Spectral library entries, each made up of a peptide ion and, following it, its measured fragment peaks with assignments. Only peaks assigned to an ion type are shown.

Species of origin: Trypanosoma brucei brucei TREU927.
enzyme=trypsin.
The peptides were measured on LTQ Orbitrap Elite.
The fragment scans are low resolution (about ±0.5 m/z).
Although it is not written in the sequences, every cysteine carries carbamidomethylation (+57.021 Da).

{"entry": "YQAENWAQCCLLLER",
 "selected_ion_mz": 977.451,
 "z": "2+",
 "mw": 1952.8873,
 "peak_mz": [363.2, 417.4, 530.5, 589.3, 643.6, 774.6, 775.4, 792.5, 803.6, 846.6, 847.5, 863.6, 963.5, 964.6, 1091.7, 1092.7, 1162.8, 1163.7, 1348.8, 1349.9, 1463.0, 1463.9, 1520.8, 1537.9, 1538.8, 1592.0, 1650.9, 1663.0, 1664.0],
 "height": [14, 49, 33, 15, 18, 11, 26, 20, 25, 21, 13, 22, 84, 21, 62, 29, 100, 49, 25, 16, 18, 11, 11, 19, 13, 18, 14, 19, 23],
 "assignment": ["b3", "y3", "y4", "b5-NH3", "y5", "b6-H2O", "b6-NH3", "b6", "y6", "b7-NH3", "b7-NH3 13C", "b7", "y7", "y7 13C", "y8", "y8 13C", "y9", "y9 13C", "y10", "y10 13C", "y11", "y11 13C", "b12-NH3", "b12", "b12 13C", "y12", "b13", "y13", "y13 13C"]}
Probability correct: 99%

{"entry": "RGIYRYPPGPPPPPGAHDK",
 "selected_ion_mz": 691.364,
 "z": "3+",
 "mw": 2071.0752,
 "peak_mz": [262.1, 531.0, 604.6, 628.0, 632.5, 643.0, 676.6, 802.2, 837.7, 906.3, 963.8],
 "height": [4, 6, 12, 6, 7, 100, 4, 16, 61, 23, 14],
 "assignment": ["y2", "b9 2+", "b17 3+", "b11 2+", "y13 2+", "b18 3+", "b12 2+", "b15 2+", "b16 2+", "b17 2+ or b7", "b18 2+"]}
Probability correct: 99%